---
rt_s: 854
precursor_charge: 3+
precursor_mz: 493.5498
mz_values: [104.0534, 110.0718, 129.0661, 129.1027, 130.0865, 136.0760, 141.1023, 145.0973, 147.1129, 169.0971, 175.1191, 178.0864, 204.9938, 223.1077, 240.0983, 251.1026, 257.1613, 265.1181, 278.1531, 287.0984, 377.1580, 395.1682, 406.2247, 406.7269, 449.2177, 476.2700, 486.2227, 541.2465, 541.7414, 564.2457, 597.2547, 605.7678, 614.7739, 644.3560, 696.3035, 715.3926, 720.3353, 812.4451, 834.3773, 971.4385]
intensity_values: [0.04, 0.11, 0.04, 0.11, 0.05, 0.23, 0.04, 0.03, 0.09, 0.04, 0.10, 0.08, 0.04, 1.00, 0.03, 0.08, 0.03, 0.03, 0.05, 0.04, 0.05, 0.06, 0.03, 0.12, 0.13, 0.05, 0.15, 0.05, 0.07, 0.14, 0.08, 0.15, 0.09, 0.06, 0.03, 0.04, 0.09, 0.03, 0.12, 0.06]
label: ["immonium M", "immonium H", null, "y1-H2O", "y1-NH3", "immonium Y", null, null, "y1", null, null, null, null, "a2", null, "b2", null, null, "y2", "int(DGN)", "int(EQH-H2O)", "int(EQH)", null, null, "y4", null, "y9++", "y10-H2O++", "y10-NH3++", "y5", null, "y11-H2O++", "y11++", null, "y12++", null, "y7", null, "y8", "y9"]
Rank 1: SYEQHNGVDGNMK
Confidence: secure, 99%
Mods: none | Formula: C60H91N19O23S | Matched intensity: 78% | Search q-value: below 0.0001 | Source protein: Metastasis-associated protein MTA1 (MTA1, Q13330) | Location: 584-596 | Organism: Homo sapiens | Neutral mass: 1477.628 Da | Residues the ladder does not order: E3-Q4, G7-V8, G10-N11

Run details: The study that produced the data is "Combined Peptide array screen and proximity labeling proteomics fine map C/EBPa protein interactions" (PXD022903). The biological source of the sample is Homo sapiens. The sample: strain: NB4; material: cells; extract: neutravidin pulldown of biotinylated proteins; method: BioID, label-free DDA, Q Exactive HF-X. The proteins were cleaved with trypsin. Note that fragmentation was by HCD.